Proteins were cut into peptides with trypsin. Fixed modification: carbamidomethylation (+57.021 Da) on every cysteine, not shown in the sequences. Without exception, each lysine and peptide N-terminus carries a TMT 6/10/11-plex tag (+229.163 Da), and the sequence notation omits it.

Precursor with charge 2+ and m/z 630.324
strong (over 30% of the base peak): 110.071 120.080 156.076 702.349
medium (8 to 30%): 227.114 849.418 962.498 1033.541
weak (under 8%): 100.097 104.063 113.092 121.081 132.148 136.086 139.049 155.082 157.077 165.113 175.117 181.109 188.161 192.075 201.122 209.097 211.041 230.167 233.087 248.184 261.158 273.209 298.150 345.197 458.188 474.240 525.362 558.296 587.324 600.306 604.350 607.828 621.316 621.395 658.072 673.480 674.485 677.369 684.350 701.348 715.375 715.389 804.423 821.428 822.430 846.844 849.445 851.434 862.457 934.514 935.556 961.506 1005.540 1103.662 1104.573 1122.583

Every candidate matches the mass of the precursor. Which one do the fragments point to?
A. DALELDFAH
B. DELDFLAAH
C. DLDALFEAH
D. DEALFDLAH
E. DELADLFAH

Candidate B: DELDFLAAH.

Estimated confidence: very strong
Peak identities: 156.076: y1, 227.114: y2, 298.150: y3, 558.296: y5, 345.197: b1, 474.240: b2, 587.324: b3, 702.349: b4, 849.418: b5, 962.498: b6, 1033.541: b7, 1104.573: b8, 684.350: b4-H2O, 821.428: a5, 1005.540: a7, 621.316: p-H2O++, 261.158: int(FL), 110.071: imm. H, 120.080: imm. F, 157.077: y1 iso1